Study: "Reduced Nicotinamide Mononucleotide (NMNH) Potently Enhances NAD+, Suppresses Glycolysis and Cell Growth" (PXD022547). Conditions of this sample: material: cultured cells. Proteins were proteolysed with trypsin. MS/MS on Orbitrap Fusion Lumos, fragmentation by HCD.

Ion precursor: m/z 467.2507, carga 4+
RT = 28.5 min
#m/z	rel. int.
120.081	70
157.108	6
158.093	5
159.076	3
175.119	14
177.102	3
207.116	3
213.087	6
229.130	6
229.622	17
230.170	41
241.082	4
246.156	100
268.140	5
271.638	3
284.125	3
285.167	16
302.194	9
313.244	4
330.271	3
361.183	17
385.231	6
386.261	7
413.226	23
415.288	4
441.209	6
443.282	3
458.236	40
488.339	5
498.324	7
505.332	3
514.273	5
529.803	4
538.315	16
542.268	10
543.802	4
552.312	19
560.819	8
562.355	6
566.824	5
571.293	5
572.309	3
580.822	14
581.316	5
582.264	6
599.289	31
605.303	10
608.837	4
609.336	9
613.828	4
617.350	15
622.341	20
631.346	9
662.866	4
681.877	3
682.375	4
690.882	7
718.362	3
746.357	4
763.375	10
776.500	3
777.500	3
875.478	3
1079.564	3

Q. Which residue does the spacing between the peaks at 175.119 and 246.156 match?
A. A residue mass of 71.037, that of alanine (A), matches the observed gap of 71.037.

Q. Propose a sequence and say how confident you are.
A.
- RQQEGFK[TMT6plex]GTFPDAR	high

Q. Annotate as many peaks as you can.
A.
* 120.081 = immonium F
* 157.108 = y1-H2O
* 158.093 = y1-NH3
* 159.076 = GT internal
* 175.119 = y1
* 207.116 = b3++
* 213.087 = PD internal
* 229.130 = y2-NH3
* 229.622 = y4++
* 230.170 = cleaved tag
* 246.156 = y2
* 268.140 = b2-NH3
* 271.638 = b4++
* 284.125 = PDA internal
* 285.167 = b2
* 361.183 = y3
* 385.231 = a3
* 413.226 = b3
* 415.288 = K[TMT6plex]G internal
* 441.209 = y4-NH3
* 458.236 = y4
* 505.332 = FK[TMT6plex] internal
* 514.273 = a4
* 542.268 = b4
* 543.802 = b7-NH3++
* 552.312 = b7++
* 560.819 = y8++
* 562.355 = GFK[TMT6plex] internal
* 571.293 = a5
* 572.309 = b8-NH3++
* 580.822 = b8++
* 582.264 = b5-NH3
* 599.289 = b5
* 605.303 = y5
* 622.341 = b9-H2O++
* 631.346 = b9++
* 662.866 = y10++
* 718.362 = a6
* 746.357 = b6
* 763.375 = y7

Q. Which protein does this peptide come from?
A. Non-POU domain-containing octamer-binding protein (NONO, Q15233), residues 365 to 378.